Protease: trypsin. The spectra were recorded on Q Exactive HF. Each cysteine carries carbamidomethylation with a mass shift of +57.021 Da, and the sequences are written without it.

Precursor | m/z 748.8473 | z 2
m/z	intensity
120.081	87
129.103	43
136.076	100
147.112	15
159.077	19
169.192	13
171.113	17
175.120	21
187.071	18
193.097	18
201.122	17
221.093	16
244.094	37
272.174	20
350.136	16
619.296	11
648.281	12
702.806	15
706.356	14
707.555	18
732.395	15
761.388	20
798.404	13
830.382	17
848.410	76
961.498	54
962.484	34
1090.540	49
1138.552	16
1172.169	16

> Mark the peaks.
Y immonium: 136.08
a2: 159.08
y1: 175.12
b2: 187.07
int. GY-CO: 193.10
int. GY: 221.09
b3: 244.09
y2: 272.17
int. GYE: 350.14
y6: 761.39
y7: 848.41
y8: 961.50
y9: 1090.54

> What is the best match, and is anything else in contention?
DAGYEISLNMMPR
Probability: 99%

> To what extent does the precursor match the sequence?
Referenced to the computed m/z of 748.8472, the error is +0.1 ppm.

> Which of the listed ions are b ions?
b2 and b3.

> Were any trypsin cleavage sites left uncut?
No missed cleavages.

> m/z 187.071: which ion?
The ion observed at m/z 187.071 is b2. It represents the first 2 residues (DA), charge 1+.